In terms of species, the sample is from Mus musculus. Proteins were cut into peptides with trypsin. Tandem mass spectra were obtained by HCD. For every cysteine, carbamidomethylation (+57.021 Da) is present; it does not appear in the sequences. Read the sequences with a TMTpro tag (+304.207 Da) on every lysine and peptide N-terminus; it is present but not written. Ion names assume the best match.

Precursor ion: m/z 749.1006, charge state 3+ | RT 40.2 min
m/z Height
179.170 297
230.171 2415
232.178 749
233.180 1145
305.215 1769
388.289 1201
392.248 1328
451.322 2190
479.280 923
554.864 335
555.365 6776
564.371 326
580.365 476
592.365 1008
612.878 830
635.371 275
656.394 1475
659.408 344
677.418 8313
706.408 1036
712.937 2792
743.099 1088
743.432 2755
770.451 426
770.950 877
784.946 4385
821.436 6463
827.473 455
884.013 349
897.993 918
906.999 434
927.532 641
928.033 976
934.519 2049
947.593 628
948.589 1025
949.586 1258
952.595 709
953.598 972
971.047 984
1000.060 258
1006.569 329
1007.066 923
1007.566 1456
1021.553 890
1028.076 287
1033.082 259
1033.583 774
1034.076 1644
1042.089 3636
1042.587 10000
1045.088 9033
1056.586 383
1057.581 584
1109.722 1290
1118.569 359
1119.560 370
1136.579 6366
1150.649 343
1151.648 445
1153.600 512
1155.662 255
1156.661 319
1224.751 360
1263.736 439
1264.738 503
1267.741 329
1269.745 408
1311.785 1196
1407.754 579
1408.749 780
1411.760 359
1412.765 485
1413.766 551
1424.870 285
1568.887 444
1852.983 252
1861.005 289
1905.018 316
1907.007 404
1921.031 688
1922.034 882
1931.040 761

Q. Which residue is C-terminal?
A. Lysine, K.

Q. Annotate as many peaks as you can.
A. 305.215 [cleaved tag], 392.248 [b_1], 451.322 [y_1], 479.280 [b_2], 555.365 [y_4^2], 564.371 [a_3], 580.365 [y_2], 592.365 [b_3], 612.878 [y_5^2], 635.371 [int. SDK], 656.394 [y_6^2], 659.408 [y_3-H2O], 677.418 [y_3], 706.408 [b_4], 712.937 [y_7^2], 743.099 [p-H2O^3], 743.432 [p-NH3^3], 770.451 [y_8^2], 784.946 [b_9^2], 821.436 [b_5], 827.473 [y_9^2], 884.013 [y_10^2], 897.993 [b_11^2], 927.532 [y_11^2], 928.033 [y_11^2 iso1], 934.519 [b_6], 1021.553 [b_7], 1109.722 [y_4], 1118.569 [b_8-H2O], 1119.560 [b_8-NH3], 1136.579 [b_8], 1224.751 [y_5], 1311.785 [y_6], 1424.870 [y_7], 1568.887 [b_9]

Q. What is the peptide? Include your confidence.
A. {"SSLNDISDKPEK": "99%"}

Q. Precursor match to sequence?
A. Calculated m/z: 749.1000; error: +0.7 ppm.

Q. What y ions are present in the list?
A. y1, y2, y3, y4, y5, y6, y7, y8, y9, y10 and y11.